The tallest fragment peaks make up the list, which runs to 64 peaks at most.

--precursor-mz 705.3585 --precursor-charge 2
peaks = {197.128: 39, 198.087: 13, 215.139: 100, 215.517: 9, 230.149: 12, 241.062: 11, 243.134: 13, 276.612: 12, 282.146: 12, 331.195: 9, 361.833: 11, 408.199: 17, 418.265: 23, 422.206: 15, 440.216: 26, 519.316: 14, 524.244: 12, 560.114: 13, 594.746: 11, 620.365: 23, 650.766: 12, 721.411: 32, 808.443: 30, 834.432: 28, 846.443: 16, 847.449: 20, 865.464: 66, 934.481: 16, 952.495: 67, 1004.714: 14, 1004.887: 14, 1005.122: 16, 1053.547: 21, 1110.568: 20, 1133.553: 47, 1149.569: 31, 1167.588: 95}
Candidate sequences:
1. EIGGTSGSTTTGTIK: 99%
PTMs: none | Formula: C57H100N16O25 | Monoisotopic mass: 1408.7046 Da | Error: -1.5 ppm | Matched intensity: 65% | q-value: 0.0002 | From protein: N-glycosylase/DNA lyase (OGG1, P53397) | Location: 327-341 | Organism: Saccharomyces cerevisiae | Order taken from the database: E1-I2, G12-K15
Fragment matches: a(2) (215.139) | y(13) (1167.588) | y(10) (952.495) | y(9) (865.464) | y(7) (721.411) | y(13)-H2O (1149.569) | y(8) (808.443) | b(5)-H2O (440.216) | y(4) (418.265) | y(6) (620.365) | y(11) (1053.547) | y(9)-H2O (847.449) | y(12) (1110.568) | y(10)-H2O (934.481) | y(5) (519.316) | b(2) (243.134) | b(3)-H2O (282.146)

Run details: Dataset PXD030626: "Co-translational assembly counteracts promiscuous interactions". The sample analysed here came from Saccharomyces cerevisiae. Sample details: material: affinity pull-down eluate. Proteins were subjected to digestion with trypsin. Measured on Orbitrap Fusion Lumos. Note that fragments of known charge are reported as if singly charged.